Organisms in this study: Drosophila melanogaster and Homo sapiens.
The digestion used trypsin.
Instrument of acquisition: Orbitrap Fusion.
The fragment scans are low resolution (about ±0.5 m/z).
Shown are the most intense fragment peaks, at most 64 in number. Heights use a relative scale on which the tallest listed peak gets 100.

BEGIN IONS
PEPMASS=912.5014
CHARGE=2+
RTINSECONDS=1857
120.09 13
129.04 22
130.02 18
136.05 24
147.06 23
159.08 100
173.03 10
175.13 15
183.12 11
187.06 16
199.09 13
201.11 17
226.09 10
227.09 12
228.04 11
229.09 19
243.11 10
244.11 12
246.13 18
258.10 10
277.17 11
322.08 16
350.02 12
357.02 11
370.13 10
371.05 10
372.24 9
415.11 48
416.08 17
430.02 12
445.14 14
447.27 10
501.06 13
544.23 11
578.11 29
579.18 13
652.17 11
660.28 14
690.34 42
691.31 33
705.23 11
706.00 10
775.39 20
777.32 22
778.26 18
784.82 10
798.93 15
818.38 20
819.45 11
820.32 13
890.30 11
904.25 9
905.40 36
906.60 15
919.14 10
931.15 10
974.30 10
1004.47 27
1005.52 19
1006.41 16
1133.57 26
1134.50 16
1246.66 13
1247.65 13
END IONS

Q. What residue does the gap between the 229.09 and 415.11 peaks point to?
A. The spacing of 186.02 matches tryptophan (W), whose residue mass is 186.08.

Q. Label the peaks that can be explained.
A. {"147.06": "y1 +K", "246.13": "y2 +V", "690.34": "y6", "818.38": "y7 +K", "905.40": "y8 +S", "1004.47": "y9 +V", "1133.57": "y10 +E", "1246.66": "y11 +L", "229.09": "b2 +DL", "415.11": "b3 +W", "578.11": "b4 +Y", "820.32": "b6 +LE", "129.04": "y1-H2O", "201.11": "a2", "136.05": "imm(Y)", "159.08": "imm(W)", "416.08": "b3 13C", "579.18": "b4 13C", "819.45": "y7 13C", "906.60": "y8 13C", "1005.52": "y9 13C", "1247.65": "y11 13C"}

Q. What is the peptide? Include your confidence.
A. DLWYLEVSKPLYAVK
Chance of being right: 99%

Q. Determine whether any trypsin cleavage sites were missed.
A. Missed cleavages: none.

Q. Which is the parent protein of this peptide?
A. Host cell factor (Hcf, Q9V4C8, Drosophila melanogaster), residues 396 to 410.

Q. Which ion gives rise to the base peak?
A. m/z 159.08 corresponds to imm(W), i.e. the immonium ion of tryptophan.